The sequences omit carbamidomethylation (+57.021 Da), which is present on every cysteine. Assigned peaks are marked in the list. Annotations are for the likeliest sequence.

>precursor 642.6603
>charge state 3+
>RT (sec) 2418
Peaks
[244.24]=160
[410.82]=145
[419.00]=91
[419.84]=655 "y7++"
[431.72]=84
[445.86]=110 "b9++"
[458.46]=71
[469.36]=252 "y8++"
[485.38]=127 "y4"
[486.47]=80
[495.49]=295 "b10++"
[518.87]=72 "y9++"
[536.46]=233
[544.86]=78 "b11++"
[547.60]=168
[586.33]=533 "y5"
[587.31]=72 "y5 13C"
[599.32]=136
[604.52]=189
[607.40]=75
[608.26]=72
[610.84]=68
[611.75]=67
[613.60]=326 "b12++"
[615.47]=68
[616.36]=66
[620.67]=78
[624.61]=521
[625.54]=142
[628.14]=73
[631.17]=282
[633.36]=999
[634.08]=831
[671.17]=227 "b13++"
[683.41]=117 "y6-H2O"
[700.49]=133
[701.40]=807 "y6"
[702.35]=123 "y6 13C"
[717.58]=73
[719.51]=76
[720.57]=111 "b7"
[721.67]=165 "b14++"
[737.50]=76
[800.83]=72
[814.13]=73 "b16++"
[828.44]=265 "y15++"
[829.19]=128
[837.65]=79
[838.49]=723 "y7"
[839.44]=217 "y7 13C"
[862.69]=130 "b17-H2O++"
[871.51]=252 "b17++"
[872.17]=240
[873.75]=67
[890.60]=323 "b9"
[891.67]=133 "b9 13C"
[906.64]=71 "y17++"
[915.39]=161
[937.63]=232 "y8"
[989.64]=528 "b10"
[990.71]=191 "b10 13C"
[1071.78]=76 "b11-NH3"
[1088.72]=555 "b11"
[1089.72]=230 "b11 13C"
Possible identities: {"NGVGR(+10.01)PEGIVVHDTANDR(+10.01)": "firm"}
Modified residues: a heavy SILAC label on R5 and a heavy SILAC label on R18
Theoretical neutral mass: 1924.9618 Da
Mass error: -1.4 ppm
Intensity explained: 58%
Bond coverage: 11 of 17
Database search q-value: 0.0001
Observed mass: 1924.959 Da
Order not shown by the fragments: G2-V3, G4-E7, G8-I9, A15-N16

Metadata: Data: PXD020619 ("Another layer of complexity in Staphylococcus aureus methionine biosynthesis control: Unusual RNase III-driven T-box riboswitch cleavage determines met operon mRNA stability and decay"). The sample was sourced from Staphylococcus aureus subsp. aureus str. Newman. The study examines how a T-box riboswitch and RNase III/RNase J-mediated RNA decay control the methionine biosynthesis operon metICFE-mdh in Staphylococcus aureus. For proteomics, bacteria grown in chemically defined medium without methionine were given methionine and sampled over time, both for label-free protein quantification and for protein half-life determination by a SILAC-style heavy/light arginine and lysine medium switch. Protein cleavage by trypsin. Fragmentation mode: CID. The fragment scans are low resolution (about ±0.5 m/z).